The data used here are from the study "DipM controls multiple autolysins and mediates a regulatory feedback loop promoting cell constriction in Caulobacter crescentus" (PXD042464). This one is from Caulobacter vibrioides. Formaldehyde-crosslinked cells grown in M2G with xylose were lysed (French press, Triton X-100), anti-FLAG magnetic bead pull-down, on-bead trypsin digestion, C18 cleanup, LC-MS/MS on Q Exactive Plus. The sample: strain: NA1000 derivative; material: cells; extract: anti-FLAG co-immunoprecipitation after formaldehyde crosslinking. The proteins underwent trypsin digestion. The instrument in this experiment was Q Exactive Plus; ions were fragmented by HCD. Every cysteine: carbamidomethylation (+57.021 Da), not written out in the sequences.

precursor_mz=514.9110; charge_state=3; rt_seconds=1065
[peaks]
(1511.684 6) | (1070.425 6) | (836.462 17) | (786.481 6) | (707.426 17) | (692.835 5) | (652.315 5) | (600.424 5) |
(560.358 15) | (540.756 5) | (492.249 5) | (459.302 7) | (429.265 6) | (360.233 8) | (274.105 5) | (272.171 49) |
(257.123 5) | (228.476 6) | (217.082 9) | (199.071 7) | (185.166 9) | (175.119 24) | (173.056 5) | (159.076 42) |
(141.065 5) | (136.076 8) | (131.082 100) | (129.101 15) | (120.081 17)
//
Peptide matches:
1) SADTANM(+15.99)EFTVGKR, 0.99
PTMs: oxidation on M7
Calculated monoisotopic mass: 1541.7144 Da
Mass error: -2.1 ppm
Bond coverage: 9 of 13
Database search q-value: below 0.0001
Protein match: Aspartokinase (CCNA_00886, A0A0H3C6R1)
Neutral mass: 1541.711 Da
Residues whose order the peaks leave open: S1-A2, T4-N6, G12-K13
Assigned peaks:
- 120.081: immonium F
- 131.082: a2
- 141.065: b2-H2O
- 159.076: b2
- 175.119: y1
- 199.071: int DT-H2O
- 217.082: int DT
- 272.171: y5-NH3^2
- 274.105: b3
- 360.233: y3
- 459.302: y4
- 492.249: y8^2
- 540.756: y9-NH3^2
- 560.358: y5
- 692.835: y12^2
- 707.426: y6
- 836.462: y7